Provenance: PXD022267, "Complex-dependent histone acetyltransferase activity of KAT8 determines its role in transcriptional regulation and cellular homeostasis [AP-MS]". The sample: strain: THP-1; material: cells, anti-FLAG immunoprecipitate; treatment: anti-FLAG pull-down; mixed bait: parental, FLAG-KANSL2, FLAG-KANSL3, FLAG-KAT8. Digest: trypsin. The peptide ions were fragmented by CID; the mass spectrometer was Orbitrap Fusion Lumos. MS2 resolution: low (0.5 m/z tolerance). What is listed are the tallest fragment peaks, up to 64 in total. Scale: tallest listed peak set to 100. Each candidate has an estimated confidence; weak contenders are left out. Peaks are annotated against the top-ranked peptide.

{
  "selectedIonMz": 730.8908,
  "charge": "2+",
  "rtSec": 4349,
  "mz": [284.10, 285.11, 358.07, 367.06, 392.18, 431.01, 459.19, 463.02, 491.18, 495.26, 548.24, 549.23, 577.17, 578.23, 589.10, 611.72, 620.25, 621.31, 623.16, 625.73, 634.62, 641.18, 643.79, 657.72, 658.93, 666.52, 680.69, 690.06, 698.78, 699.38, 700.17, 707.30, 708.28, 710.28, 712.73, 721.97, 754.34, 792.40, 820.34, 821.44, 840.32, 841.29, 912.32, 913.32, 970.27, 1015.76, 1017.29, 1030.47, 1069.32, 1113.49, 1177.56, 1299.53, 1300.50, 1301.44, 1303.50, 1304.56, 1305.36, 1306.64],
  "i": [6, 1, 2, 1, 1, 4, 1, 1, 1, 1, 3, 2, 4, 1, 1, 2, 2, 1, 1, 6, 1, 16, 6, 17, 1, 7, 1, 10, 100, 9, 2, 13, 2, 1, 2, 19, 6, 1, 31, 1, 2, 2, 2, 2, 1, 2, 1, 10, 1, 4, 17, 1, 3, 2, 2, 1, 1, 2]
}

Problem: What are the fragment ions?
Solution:
284.10: y(2)
431.01: y(3)
641.18: y(5)
754.34: y(6)
707.30: b(4)
820.34: b(5)
1030.47: b(7)
1177.56: b(8)
657.72: b(9)++
721.97: precursor-H2O++
708.28: b(4) M+1
821.44: b(5) M+1

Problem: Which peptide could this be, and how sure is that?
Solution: [TMTpro]-SVSELPIM[Oxidation]HQ [very high, 99%]

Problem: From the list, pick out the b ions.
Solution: b4, b5, b7, b8 and b9.

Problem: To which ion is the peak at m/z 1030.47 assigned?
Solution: The peak at m/z 1030.47 is the ion b(7), which here means the first 7 residues (SVSELPI), charge 1+.